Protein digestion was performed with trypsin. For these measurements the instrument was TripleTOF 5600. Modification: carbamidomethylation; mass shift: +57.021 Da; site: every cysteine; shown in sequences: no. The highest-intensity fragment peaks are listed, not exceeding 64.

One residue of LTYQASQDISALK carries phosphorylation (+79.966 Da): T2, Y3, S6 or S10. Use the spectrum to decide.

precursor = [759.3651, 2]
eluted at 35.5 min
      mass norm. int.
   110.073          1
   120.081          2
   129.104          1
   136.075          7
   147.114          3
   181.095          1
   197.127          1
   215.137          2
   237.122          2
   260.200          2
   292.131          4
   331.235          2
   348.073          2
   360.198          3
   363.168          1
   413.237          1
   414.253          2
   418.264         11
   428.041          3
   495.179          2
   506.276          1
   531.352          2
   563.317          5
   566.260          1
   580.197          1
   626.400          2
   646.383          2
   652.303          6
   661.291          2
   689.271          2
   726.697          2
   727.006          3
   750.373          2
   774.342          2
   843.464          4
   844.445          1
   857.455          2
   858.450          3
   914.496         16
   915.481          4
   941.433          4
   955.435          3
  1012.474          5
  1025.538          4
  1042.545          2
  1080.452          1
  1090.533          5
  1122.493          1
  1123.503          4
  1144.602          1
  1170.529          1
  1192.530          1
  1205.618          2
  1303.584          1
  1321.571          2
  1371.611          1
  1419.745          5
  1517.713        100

Take y8 at 941.433 and y9 at 1012.474: this evidence fits S6 and not Y3. Modification at S6 explains y11++ at 652.303, y8 at 941.433 and y9 at 1012.474; modification at T2 does not. For y4 at 418.264, y5 at 531.352 and y6 at 646.383, S6 gives a match and placement on S10 gives none. The site turns out to be S6: LTYQAS(ph)QDISALK.

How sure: 0.99
Fragment assignments: 147.114 [y1] | 260.200 [y2] | 331.235 [y3] | 418.264 [y4] | 531.352 [y5] | 646.383 [y6] | 941.433 [y8] | 1012.474 [y9] | 1303.584 [y11] | 652.303 [y11++] | 215.137 [b2] | 1371.611 [b12] | 129.104 [y1-H2O] | 843.464 [y8-H3PO4] | 914.496 [y9-H3PO4] | 1042.545 [y10-H3PO4] | 1123.503 [y10-NH3] | 1205.618 [y11-H3PO4] | 197.127 [b2-H2O] | 360.198 [b3-H2O] | 750.373 [precursor-H2O++] | 363.168 [int. YQA] | 136.075 [immonium Y]